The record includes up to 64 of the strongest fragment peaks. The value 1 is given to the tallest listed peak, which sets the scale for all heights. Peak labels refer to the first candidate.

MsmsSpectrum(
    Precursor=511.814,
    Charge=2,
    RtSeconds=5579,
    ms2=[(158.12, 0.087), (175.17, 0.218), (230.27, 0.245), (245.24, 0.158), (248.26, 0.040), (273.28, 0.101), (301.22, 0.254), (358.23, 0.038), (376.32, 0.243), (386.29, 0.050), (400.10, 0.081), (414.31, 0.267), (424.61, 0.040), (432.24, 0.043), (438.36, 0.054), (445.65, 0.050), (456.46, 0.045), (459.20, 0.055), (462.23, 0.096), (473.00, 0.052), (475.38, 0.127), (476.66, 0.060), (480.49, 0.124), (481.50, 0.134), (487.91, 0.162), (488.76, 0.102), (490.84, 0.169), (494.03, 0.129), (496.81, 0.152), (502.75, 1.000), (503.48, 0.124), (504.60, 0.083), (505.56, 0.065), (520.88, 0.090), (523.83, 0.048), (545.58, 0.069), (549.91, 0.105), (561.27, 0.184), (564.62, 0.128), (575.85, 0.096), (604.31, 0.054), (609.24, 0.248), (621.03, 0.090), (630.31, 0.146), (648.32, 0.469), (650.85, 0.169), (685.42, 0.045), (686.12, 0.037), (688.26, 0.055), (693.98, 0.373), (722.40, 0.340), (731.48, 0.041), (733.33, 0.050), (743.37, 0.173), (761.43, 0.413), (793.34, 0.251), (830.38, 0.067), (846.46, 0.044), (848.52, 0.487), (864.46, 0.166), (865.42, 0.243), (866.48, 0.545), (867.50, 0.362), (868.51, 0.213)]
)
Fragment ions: y1 = 175.17, y4 = 462.23, y6 = 722.40, b1 = 301.22, b3 = 561.27, b4 = 648.32, b5 = 761.43, b6 = 848.52, y1-17 = 158.12, y3-17 = 358.23, b4-18 = 630.31, b5-18 = 743.37, b6-18 = 830.38, a1 = 273.28, p-18^2 = 502.75
Match: [TMT6plex]-AFLSLSR, probability 98%
Mods: a TMT 6/10/11-plex tag on the N-terminus
Chemical formula: C44[13C]4H80N11[15N]O12
Monoisotopic mass: 1021.6123 Da
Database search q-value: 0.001
Protein: Uncharacterized protein (PAPYR_8620, A0ABQ8UAB3)
Position in protein: 59-65
Taxon: Paratrimastix pyriformis
Measured neutral mass: 1021.613 Da
Residues the ladder does not order: F2-L3

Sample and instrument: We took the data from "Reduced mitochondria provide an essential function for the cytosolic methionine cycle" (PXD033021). The sample analysed here came from Paratrimastix pyriformis. Recorded for this sample: material: cells; tmt channels: differential centrifugation subcellular fractions (LOPIT). Proteolytic enzyme: trypsin. Acquisition details: instrument Orbitrap Fusion, fragmentation CID. The fragment scans are low resolution (about ±0.5 m/z).